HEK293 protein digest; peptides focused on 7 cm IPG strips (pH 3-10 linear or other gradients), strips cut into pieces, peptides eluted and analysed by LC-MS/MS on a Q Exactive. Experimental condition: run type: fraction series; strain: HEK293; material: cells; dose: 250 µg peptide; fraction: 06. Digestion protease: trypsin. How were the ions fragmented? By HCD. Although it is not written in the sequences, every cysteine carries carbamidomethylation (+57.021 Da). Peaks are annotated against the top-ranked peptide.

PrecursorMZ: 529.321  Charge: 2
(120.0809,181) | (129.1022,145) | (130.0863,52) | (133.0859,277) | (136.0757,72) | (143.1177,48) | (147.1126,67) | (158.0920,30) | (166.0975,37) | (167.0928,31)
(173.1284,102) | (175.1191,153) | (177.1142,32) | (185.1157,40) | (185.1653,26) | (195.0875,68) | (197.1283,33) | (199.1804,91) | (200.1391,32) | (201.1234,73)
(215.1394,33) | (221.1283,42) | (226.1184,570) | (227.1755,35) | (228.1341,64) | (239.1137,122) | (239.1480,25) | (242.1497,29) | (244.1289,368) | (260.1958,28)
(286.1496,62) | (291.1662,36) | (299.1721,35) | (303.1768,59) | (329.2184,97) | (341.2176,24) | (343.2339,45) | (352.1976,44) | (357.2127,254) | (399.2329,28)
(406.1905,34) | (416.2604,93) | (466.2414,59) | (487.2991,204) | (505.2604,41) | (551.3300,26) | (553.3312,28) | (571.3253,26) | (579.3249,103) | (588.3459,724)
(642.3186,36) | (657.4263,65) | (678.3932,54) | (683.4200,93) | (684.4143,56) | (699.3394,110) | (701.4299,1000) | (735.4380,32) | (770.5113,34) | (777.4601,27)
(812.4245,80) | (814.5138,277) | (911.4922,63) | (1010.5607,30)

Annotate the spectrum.
- 175.1191: y1
- 303.1768: y2
- 416.2604: y3
- 487.2991: y4
- 588.3459: y5
- 701.4299: y6
- 814.5138: y7
- 244.1289: b2
- 357.2127: b3
- 158.0920: y1-NH3
- 286.1496: y2-NH3
- 399.2329: y3-NH3
- 571.3253: y5-NH3
- 683.4200: y6-H2O
- 226.1184: b2-H2O
- 553.3312: b5-H2O
- 329.2184: a3
- 197.1283: int LT-H2O
- 199.1804: int LI-CO
- 215.1394: int LT
- 227.1755: int LI
- 242.1497: int LQ

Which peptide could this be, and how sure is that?
[Carbamyl]-SLILTALQR
Est. probability: 99%